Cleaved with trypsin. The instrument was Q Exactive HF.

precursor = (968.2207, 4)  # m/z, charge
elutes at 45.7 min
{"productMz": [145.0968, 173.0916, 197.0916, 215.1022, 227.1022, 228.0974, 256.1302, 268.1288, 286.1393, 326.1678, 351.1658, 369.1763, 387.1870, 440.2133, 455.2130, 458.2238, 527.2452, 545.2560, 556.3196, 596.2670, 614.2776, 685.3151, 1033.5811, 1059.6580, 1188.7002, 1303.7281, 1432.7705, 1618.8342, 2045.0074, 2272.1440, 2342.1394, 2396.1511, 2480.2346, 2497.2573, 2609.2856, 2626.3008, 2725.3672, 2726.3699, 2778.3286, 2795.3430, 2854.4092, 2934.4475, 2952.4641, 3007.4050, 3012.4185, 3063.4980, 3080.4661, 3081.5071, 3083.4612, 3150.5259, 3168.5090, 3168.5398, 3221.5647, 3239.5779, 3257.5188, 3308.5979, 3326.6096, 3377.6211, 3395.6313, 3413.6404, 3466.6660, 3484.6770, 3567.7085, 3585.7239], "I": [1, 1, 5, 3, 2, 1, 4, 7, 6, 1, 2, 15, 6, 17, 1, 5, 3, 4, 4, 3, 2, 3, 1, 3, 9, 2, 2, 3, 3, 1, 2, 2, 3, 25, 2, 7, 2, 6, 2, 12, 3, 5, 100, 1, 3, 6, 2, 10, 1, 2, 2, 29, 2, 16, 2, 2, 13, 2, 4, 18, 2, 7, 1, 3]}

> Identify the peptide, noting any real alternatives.
[Acetyl]-ATATASSASEPEVEPQARPEAEGEEDEAK[TMTpro]PAGVGR - 99%

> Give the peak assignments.
  556.3196 y6
  1059.6580 y8
  1188.7002 y9
  1303.7281 y10
  1432.7705 y11
  1618.8342 y13
  2045.0074 y17
  2272.1440 y19
  2497.2573 y21
  2626.3008 y22
  2725.3672 y23
  2854.4092 y24
  215.1022 b2
  286.1393 b3
  387.1870 b4
  458.2238 b5
  545.2560 b6
  2480.2346 y21-NH3
  2609.2856 y22-NH3
  2934.4475 y25-NH3
  3063.4980 y26-NH3
  3150.5259 y27-NH3
  3221.5647 y28-NH3
  3308.5979 y29-NH3
  3395.6313 y30-NH3
  3466.6660 y31-NH3
  3567.7085 y32-NH3
  197.0916 b2-H2O
  268.1288 b3-H2O
  369.1763 b4-H2O
  440.2133 b5-H2O
  527.2452 b6-H2O
  614.2776 b7-H2O
  685.3151 b8-H2O
  145.0968 internal TA-CO
  173.0916 internal TA
  227.1022 internal EP
  326.1678 internal PEV
  455.2130 internal EPEV
  2726.3699 y23 M+1

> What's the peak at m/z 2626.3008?
The peak at m/z 2626.3008 comes from y22, that is, the last 22 residues (EPQARPEAEGEEDEAKPAGVGR), charge 1+.